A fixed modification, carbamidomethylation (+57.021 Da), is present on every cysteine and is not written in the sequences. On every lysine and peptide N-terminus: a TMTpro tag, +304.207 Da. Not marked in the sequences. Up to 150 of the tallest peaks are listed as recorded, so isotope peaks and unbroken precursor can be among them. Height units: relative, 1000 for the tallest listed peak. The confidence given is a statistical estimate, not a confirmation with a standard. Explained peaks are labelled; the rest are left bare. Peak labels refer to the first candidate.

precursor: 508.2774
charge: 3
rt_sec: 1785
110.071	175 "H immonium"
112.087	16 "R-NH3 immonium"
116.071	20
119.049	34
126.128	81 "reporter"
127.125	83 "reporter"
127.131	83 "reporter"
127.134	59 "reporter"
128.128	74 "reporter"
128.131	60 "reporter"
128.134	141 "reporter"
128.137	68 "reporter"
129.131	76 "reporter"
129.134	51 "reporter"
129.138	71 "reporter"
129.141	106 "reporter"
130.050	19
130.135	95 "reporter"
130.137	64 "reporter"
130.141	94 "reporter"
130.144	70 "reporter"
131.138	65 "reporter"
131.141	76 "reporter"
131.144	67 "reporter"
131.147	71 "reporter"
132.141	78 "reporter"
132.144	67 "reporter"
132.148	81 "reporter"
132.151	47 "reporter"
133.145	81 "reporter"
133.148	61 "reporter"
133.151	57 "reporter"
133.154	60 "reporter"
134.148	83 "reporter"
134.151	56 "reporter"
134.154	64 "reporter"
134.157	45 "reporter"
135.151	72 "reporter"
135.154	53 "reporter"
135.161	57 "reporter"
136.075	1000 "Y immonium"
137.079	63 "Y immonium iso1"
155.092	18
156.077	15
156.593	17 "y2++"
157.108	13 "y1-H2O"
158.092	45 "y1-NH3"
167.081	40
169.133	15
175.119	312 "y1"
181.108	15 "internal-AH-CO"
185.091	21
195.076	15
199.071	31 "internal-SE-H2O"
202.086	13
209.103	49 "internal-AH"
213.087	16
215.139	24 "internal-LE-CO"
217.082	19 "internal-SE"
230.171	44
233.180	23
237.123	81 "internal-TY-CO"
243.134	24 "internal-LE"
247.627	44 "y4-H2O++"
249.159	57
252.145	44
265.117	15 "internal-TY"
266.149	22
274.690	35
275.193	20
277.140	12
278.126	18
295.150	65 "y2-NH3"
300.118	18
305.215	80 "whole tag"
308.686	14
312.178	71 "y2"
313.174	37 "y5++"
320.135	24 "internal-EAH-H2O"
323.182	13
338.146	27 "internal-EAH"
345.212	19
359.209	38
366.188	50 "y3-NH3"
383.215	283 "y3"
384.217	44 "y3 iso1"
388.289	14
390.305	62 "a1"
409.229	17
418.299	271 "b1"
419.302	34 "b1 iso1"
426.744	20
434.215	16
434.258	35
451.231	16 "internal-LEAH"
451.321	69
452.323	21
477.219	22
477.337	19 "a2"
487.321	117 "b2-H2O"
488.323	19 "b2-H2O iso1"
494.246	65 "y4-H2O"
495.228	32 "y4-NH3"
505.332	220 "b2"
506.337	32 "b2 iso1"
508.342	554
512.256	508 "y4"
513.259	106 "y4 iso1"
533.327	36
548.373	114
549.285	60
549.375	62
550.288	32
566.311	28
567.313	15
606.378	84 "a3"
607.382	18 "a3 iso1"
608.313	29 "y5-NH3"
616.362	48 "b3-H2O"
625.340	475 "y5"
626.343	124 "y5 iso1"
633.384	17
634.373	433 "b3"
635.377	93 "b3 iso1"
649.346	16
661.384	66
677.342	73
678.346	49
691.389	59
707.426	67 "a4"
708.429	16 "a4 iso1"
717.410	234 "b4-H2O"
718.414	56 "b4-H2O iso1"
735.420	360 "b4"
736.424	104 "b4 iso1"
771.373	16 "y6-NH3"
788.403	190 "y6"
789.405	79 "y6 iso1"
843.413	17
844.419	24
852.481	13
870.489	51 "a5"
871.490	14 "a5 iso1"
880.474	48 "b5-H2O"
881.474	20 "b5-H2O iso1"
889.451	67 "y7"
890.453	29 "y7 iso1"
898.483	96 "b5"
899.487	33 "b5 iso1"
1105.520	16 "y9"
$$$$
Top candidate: LSETYLEAHR
Assignment confidence: near certain, 99%
Runners-up: -
Formula: C61[13C]7H108N16[15N]2O21; Monoisotopic mass: 1521.8112 Da; Precursor error: -0.5 ppm; Cleavages seen: 9 of 9; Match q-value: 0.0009; Species: Homo sapiens; Order not fixed by the main ion series: none

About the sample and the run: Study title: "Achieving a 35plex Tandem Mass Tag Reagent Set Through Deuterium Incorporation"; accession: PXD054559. Species of origin: Homo sapiens. Recorded for this sample: material: cells. Proteolysis was carried out with trypsin. Fragmentation was done with HCD.